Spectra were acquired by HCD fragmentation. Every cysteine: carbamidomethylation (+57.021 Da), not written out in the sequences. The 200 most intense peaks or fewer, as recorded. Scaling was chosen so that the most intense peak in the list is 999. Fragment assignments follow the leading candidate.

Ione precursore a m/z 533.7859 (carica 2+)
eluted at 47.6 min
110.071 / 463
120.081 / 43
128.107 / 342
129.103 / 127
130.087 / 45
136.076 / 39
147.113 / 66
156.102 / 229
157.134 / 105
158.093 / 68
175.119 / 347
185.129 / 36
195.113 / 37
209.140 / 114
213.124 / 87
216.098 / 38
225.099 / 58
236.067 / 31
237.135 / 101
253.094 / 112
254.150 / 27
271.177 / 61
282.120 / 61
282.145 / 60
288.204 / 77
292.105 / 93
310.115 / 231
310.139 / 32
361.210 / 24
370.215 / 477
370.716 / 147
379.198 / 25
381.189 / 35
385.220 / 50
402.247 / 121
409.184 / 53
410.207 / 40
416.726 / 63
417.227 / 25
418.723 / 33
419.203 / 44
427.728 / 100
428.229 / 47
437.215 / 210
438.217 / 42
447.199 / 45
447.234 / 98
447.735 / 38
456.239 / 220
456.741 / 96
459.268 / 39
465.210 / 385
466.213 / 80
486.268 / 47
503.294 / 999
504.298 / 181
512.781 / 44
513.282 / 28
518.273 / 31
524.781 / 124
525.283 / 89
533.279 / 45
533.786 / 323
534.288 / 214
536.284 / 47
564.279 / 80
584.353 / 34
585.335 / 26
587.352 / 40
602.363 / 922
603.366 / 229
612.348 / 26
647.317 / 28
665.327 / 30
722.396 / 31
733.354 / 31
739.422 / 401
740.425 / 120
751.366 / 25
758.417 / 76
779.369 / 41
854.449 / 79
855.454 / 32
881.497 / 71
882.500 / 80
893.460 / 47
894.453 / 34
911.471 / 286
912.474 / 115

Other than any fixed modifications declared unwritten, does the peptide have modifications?
Affirmative: acetylation on the N-terminus.

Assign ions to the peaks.
mz,ion
175.119,y1
288.204,y2
402.247,y3
503.294,y4
602.363,y5
739.422,y6
370.215,y6^2
854.449,y7
427.728,y7^2
911.471,y8
456.239,y8^2
156.102,b1
213.124,b2
465.210,b4
564.279,b5
665.327,b6
779.369,b7
158.093,y1-NH3
271.177,y2-NH3
385.220,y3-NH3
486.268,y4-NH3
584.353,y5-H2O
585.335,y5-NH3
722.396,y6-NH3
361.210,y6-H2O^2
418.723,y7-H2O^2
893.460,y8-H2O
447.234,y8-H2O^2
195.113,b2-H2O
310.139,b3-H2O
447.199,b4-H2O
647.317,b6-H2O
128.107,a1
185.129,a2
437.215,a4
536.284,a5
524.781,parent-H2O^2
533.786,parent^2
209.140,internal-HV-CO
216.098,internal-TN
225.099,internal-DH-CO
237.135,internal-HV
253.094,internal-DH
310.115,internal-GDH
409.184,internal-GDHV
110.071,imm H
370.716,y6^2 isotope
428.229,y7^2 isotope
438.217,a4 isotope
447.735,y8-H2O^2 isotope
456.741,y8^2 isotope
466.213,b4 isotope
504.298,y4 isotope
525.283,parent-H2O^2 isotope
534.288,parent^2 isotope
603.366,y5 isotope
740.425,y6 isotope
855.454,y7 isotope
912.474,y8 isotope

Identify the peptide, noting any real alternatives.
  (ac)-LGDHVTNLR [almost certain]

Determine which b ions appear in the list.
b1, b2, b4, b5, b6 and b7.

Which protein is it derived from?
Ferritin heavy chain (FTH1, P02794), residues 149 to 157.

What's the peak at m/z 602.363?
m/z 602.363 is assigned as y5, that is, the last 5 residues (VTNLR), charge 1+.

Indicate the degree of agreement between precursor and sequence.
From the calculated m/z, 533.7856, an error of +0.5 ppm follows.